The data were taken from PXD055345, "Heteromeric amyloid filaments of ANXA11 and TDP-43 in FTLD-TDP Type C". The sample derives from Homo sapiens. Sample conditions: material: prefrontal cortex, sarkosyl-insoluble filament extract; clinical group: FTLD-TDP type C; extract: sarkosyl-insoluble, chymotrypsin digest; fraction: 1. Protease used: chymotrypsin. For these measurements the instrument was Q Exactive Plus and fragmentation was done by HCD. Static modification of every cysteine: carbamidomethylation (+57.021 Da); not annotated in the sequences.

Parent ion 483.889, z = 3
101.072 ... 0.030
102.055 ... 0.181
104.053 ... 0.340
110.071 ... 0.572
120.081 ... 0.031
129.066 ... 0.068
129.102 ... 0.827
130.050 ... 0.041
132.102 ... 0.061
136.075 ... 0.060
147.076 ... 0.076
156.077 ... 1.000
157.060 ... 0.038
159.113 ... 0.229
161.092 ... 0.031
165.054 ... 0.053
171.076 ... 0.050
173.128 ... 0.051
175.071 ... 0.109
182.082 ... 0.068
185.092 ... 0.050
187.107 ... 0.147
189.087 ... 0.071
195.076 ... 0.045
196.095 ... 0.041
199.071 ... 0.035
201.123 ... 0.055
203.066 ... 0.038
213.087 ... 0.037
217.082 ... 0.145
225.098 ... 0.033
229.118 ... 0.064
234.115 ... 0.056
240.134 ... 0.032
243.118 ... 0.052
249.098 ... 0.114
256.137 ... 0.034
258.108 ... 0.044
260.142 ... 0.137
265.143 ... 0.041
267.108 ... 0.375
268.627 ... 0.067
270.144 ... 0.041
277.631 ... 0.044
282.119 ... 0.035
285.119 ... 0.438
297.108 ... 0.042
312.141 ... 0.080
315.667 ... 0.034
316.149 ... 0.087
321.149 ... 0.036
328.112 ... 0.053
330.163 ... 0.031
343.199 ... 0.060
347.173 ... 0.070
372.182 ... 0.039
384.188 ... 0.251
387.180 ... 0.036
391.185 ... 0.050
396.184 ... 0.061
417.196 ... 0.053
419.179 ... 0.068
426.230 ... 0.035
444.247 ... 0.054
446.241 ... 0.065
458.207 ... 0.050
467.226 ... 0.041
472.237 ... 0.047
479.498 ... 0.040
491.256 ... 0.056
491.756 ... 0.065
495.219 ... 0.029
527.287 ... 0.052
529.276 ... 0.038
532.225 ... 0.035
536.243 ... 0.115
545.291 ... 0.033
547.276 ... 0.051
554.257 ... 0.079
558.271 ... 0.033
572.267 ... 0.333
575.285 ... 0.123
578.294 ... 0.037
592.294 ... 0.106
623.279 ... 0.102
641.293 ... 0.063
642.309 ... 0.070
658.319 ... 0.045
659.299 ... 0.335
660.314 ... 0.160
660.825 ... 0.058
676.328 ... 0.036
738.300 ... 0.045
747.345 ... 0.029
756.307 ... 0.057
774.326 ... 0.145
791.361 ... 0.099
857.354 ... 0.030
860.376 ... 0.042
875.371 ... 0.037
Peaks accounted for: imm(E) = 102.055; imm(M) = 104.053; imm(H) = 110.071; SS-CO internal = 147.076; y1 = 156.077; SS-H2O internal = 157.060; SV-CO internal = 159.113; ST-CO internal = 161.092; ST-H2O internal = 171.076; TV-CO internal = 173.128; SS internal = 175.071; SV internal = 187.107; ST internal = 189.087; TD-H2O internal = 199.071; TV internal = 201.123; DS internal = 203.066; TD internal = 217.082; VE internal = 229.118; y4-H2O(2+) = 234.115; y4(2+) = 243.118; b2 = 260.142; y2-H2O = 267.108; y5-H2O(2+) = 277.631; y2 = 285.119; SVE internal = 316.149; y6-H2O(2+) = 321.149; VET internal = 330.163; b3 = 347.173; y3 = 384.188; b7-H2O(2+) = 387.180; b7(2+) = 396.184; SVET internal = 417.196; KSVE internal = 444.247; b4 = 446.241; y4-H2O = 467.226; y5-H2O = 554.257; y5 = 572.267; b5 = 575.285; y6-H2O = 641.293; b6-H2O = 658.319; y6 = 659.299; b6 = 676.328; y7 = 774.326; b7 = 791.361; y8-H2O = 857.354; b8-H2O = 860.376; y8 = 875.371
Candidate: MKSVETDSSTVEH - very high, 99%
PTMs: none
Elemental formula: C58H96N16O25S
Calculated monoisotopic mass: 1448.6453 Da
Matched intensity: 64%
Cleavages seen: 11 of 12
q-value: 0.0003
Organism: Homo sapiens
Precursor neutral mass: 1448.645 Da
Residues whose order the peaks leave open: M1-K2